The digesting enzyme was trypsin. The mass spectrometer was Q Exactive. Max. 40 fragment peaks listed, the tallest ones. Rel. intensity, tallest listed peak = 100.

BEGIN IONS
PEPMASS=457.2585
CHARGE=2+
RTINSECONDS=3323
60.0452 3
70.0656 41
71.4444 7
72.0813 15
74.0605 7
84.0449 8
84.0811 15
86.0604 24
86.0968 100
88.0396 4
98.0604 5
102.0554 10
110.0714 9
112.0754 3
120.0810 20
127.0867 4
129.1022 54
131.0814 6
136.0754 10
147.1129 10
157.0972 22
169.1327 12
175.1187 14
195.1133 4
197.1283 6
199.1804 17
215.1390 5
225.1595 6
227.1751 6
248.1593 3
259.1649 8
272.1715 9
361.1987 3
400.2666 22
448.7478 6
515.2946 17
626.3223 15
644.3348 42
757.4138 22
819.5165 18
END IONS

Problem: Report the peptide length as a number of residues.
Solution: The peptide has 7 residues.

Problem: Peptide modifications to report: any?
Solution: Yes. On the peptide: carbamylation on the N-terminus.

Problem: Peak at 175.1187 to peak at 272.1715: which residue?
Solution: The residue matching the gap of 97.0528 is proline (P), residue mass 97.0528.

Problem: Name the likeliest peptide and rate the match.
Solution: (carb)-LIEDKPR (0.90)

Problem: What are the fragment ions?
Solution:
- 70.0656: imm. P
- 84.0449: imm. E-H2O
- 84.0811: imm. K-NH3
- 86.0968: imm. L/I
- 88.0396: imm. D
- 102.0554: imm. E
- 129.1022: a1
- 157.0972: b1
- 175.1187: y1
- 272.1715: y2
- 361.1987: b6-H2O²⁺
- 400.2666: y3
- 448.7478: precursor-NH3²⁺
- 515.2946: y4
- 626.3223: y5-H2O
- 644.3348: y5
- 757.4138: y6